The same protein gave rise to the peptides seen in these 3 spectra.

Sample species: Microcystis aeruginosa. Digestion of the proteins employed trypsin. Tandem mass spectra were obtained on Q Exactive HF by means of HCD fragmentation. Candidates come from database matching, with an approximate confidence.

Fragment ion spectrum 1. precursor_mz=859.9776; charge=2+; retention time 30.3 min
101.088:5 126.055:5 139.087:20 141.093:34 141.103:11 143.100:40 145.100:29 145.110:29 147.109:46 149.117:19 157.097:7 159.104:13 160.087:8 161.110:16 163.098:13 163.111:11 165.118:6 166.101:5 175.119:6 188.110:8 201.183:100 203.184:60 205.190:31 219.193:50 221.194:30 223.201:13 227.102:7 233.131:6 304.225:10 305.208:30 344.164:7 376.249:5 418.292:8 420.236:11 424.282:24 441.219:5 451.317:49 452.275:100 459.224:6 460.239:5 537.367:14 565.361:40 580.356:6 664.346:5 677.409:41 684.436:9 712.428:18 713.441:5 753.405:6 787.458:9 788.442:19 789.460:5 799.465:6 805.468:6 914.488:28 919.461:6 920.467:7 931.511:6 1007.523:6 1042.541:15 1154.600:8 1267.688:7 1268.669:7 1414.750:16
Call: [iTRAQ8plex]-FLFSDQPEK[iTRAQ8plex]
Probability: 0.99
Assignments: 451.32 -> y1, 580.36 -> y2, 677.41 -> y3, 805.47 -> y4, 1007.52 -> y6, 1154.60 -> y7, 1267.69 -> y8, 452.28 -> b1, 565.36 -> b2, 712.43 -> b3, 799.47 -> b4, 914.49 -> b5, 1042.54 -> b6, 787.46 -> y4-18, 788.44 -> y4-17, 424.28 -> a1, 537.37 -> a2, 684.44 -> a3, 305.21 -> intact tag

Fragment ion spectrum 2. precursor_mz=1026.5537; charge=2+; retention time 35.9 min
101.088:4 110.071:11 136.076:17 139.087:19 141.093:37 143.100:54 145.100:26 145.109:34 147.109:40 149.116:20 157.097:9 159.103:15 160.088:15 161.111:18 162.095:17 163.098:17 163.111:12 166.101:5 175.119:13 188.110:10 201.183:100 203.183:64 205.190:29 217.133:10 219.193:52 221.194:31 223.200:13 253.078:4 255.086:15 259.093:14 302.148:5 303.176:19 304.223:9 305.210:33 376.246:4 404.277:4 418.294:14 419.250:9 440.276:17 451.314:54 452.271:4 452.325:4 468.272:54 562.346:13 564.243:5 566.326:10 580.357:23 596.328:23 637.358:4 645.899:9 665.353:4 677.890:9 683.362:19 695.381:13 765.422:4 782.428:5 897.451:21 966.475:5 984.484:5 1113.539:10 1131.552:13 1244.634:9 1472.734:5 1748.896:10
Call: [iTRAQ8plex]-YQSVDSFLIDEK[iTRAQ8plex]
Probability: 0.99
Assignments: 451.31 -> y1, 580.36 -> y2, 695.38 -> y3, 468.27 -> b1, 596.33 -> b2, 683.36 -> b3, 782.43 -> b4, 897.45 -> b5, 984.48 -> b6, 1131.55 -> b7, 1244.63 -> b8, 1472.73 -> b10, 562.35 -> y2-18, 665.35 -> b3-18, 966.48 -> b6-18, 1113.54 -> b7-18, 440.28 -> a1, 136.08 -> imm(Y), 305.21 -> intact tag

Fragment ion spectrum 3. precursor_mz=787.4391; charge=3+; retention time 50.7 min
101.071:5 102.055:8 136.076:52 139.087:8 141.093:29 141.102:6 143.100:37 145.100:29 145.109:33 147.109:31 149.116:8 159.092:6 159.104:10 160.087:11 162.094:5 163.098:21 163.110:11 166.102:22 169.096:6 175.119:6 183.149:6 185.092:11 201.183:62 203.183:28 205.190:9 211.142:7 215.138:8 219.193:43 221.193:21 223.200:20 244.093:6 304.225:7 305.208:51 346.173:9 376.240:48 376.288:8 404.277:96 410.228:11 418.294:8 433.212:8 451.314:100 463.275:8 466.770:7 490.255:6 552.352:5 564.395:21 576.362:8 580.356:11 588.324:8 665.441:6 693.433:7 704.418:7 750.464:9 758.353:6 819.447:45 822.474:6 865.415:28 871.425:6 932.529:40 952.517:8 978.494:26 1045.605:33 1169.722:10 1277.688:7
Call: [iTRAQ8plex]-ASLQDLLYSLSDGELK[iTRAQ8plex]
Probability: 0.99
Assignments: 451.31 -> y1, 564.40 -> y2, 693.43 -> y3, 750.46 -> y4, 952.52 -> y6, 376.24 -> b1, 463.28 -> b2, 576.36 -> b3, 704.42 -> b4, 819.45 -> b5, 932.53 -> b6, 1045.61 -> b7, 1277.69 -> b9-18, 101.07 -> imm(Q), 102.06 -> imm(E), 136.08 -> imm(Y), 305.21 -> intact tag

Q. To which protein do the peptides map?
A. CRISPR-associated protein Csc3 (MAE_30700, B0JKV3).

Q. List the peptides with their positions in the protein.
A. FLFSDQPEK (40-48), ASLQDLLYSLSDGELK (113-128), YQSVDSFLIDEK (575-586).

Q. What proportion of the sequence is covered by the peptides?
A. In residues: 37 of 958, or 4%.